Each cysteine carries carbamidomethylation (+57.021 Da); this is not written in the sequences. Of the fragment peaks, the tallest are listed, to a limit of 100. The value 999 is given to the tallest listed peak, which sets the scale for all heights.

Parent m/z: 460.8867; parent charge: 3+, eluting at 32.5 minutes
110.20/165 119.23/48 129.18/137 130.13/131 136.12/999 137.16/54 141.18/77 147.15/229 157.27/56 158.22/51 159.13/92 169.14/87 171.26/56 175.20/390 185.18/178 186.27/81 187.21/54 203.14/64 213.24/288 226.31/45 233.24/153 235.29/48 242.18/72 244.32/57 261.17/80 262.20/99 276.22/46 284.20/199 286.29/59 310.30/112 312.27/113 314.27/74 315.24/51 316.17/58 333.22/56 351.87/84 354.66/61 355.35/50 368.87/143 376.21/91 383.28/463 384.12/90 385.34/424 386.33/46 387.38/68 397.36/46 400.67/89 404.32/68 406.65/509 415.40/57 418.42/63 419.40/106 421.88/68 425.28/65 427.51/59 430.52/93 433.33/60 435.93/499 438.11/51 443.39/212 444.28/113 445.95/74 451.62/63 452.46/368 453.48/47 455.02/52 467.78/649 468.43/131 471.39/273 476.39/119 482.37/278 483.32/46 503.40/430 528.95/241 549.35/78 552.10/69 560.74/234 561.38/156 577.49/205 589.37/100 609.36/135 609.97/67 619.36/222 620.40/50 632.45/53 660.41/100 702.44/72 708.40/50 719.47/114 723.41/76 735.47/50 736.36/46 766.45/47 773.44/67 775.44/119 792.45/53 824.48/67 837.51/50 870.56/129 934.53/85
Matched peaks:
mz,ion
175.20,y1 +R
312.27,y2 +H
383.28,y3 +A
482.37,y4 +V
619.36,y5 +H
310.30,y5(2+)
766.45,y6 +M(ox)
837.51,y7 +A
419.40,y7(2+)
934.53,y8 +P
467.78,y8(2+)
503.40,y9(2+) +A
560.74,y10(2+) +D
609.36,y11(2+) +P
406.65,y11(3+)
261.17,b2 +YP
376.21,b3 +D
233.24,a2
110.20,Imm-H
136.12,Imm-Y
384.12,y3 iso1
483.32,y4 iso1
620.40,y5 iso1
Possible peptides:
* YPDAPAM(ox)HVAHR	high, 99%
Elemental formula: C60H89N19O17S | Monoisotopic mass: 1379.6405 Da | Matched intensity: 41% | Bonds covered: 11 of 11

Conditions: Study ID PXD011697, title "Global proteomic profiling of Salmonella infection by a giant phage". Sample conditions: organism: Salmonella enterica serovar Typhimurium; material: cells; medium: M9CA medium with glucose. Protease for the digest: trypsin. Tandem mass spectra were obtained on Orbitrap Fusion Lumos. Fragment m/z values are accurate only to about 0.5.